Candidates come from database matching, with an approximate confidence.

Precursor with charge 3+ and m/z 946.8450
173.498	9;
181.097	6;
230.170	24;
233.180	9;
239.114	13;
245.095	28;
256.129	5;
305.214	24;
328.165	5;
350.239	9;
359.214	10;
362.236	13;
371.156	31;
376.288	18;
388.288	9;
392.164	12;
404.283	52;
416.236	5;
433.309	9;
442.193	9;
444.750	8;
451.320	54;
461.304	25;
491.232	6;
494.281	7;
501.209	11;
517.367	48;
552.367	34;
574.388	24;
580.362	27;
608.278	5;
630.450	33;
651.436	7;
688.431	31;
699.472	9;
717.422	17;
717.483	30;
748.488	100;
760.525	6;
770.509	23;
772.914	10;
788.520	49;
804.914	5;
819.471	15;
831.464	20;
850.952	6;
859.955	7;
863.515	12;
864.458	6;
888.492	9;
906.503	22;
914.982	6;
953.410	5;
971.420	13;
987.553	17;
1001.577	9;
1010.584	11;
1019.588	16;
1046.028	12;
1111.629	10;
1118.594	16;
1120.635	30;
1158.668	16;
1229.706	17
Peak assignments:
TH internal: 239.114
whole tag: 305.214
b1+: 362.236
a2+: 433.309
y1+: 451.320
b2+: 461.304
HTFD internal: 501.209
y2+: 552.367
b3+: 574.388
PSQGTH internal: 608.278
y3+: 651.436
b4+: 688.431
y4+: 748.488
b5+: 819.471
y13-H2O++: 850.952
y13++: 859.955
y5+: 863.515
b14++: 864.458
b6-H2O+: 888.492
b6+: 906.503
b15++: 914.982
b7-H2O+: 1001.577
y6+: 1010.584
b7+: 1019.588
b17++: 1046.028
y7+: 1111.629
b8+: 1120.635
Suggested sequence: (tmtpro)-GVLNMSLTPSQGTHTFDPVTK(tmtpro), high, 99%
PTMs: a TMTpro tag on the N-terminus and a TMTpro tag on K21
Chemical formula: C113[13C]14H206N28[15N]4O38S
Calculated mass: 2837.5243 Da
Error: -3.9 ppm
Matched intensity: 45%
Bond coverage: 15 of 20
Protein: AP-3 complex subunit mu-2 (Ap3m2, P53678)
Residues: 317-337
Species: Rattus norvegicus
Precursor neutral mass: 2837.513 Da

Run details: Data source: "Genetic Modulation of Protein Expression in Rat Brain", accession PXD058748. The sample originates from Rattus norvegicus. Sample conditions: material: whole brain. Protease used: trypsin. Acquired on Orbitrap Fusion with HCD.